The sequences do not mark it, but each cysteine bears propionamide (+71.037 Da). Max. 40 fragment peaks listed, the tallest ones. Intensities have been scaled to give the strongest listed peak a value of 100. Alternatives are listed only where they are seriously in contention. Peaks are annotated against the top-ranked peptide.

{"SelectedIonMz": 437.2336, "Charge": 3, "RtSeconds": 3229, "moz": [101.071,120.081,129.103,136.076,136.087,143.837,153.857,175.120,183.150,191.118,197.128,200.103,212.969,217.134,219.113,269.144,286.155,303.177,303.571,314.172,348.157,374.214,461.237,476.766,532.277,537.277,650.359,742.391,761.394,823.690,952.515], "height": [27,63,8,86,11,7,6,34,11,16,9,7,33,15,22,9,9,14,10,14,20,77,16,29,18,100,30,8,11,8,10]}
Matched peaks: {"175.120": "y_1", "303.177": "y_2", "374.214": "y_3", "537.277": "y_4", "269.144": "y_4++", "650.359": "y_5", "219.113": "b_2", "348.157": "b_3", "461.237": "b_4", "532.277": "b_5", "286.155": "y_2-NH3", "761.394": "y_6-NH3", "191.118": "a_2", "200.103": "AQ internal", "314.172": "AEL internal", "101.071": "imm. Q", "120.081": "imm. F", "136.076": "imm. Y"}
Proposed sequence: FAELAQIYAQR [almost certain]
Modified residues: none | Chemical formula: C60H92N16O17 | Calculated monoisotopic mass: 1308.6826 Da | Precursor error: -2.8 ppm | Share of listed intensity explained: 78% | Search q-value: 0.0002 | Organism: Bos taurus | Neutral mass: 1308.679 Da

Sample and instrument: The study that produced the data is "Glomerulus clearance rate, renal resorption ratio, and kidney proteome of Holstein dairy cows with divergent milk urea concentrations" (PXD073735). Taxonomy: Bos taurus. Proteins were subjected to digestion with trypsin. The measurements were made on Q Exactive HF.